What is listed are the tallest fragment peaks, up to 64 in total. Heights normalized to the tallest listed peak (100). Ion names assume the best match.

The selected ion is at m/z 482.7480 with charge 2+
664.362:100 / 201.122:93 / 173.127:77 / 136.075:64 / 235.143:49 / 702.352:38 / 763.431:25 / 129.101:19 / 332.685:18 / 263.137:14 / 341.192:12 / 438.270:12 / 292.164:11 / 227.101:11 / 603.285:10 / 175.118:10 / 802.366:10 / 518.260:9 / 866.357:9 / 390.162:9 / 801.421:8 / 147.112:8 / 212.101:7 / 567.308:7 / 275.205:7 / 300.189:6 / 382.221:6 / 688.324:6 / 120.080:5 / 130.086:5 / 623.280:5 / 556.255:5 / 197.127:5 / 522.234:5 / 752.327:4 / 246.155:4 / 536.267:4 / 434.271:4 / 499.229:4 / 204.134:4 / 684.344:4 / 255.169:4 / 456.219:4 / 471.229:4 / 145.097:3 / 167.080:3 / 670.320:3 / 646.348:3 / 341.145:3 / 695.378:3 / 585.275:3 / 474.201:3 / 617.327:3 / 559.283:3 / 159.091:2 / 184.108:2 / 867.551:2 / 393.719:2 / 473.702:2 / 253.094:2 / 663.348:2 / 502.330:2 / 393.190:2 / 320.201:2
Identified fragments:
147.112: y1 +K
204.134: y2 +G
341.192: y3 +H
456.219: y4 +D
603.285: y5 +F
702.352: y6 +V
801.421: y7 +V
263.137: b2 +YV
129.101: y1-H2O
130.086: y1-NH3
585.275: y5-H2O
684.344: y6-H2O
235.143: a2
499.229: int. VFDH
120.080: F immonium
136.075: Y immonium
Leading candidate: YVVFDHGK
Reliability: 99%
Modified residues: none | Monoisotopic mass: 963.4814 Da | Bond coverage: 7 of 7 | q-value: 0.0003 | Protein: Argonaute protein wago-4 (wago-4, O62275) | Species: Caenorhabditis elegans | Neutral mass: 963.481 Da | Order taken from the database: none

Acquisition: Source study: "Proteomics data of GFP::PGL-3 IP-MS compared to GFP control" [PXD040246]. Origin (species): Caenorhabditis elegans. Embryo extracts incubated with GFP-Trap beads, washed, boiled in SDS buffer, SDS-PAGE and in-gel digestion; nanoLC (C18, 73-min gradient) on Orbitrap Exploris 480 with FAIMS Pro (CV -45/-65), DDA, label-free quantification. Sample conditions: material: embryos; treatment: heat stress (26 °C); extract: GFP-Trap immunoprecipitation. Proteins were digested with trypsin. Instrument: Orbitrap Exploris 480 (fragmentation by HCD).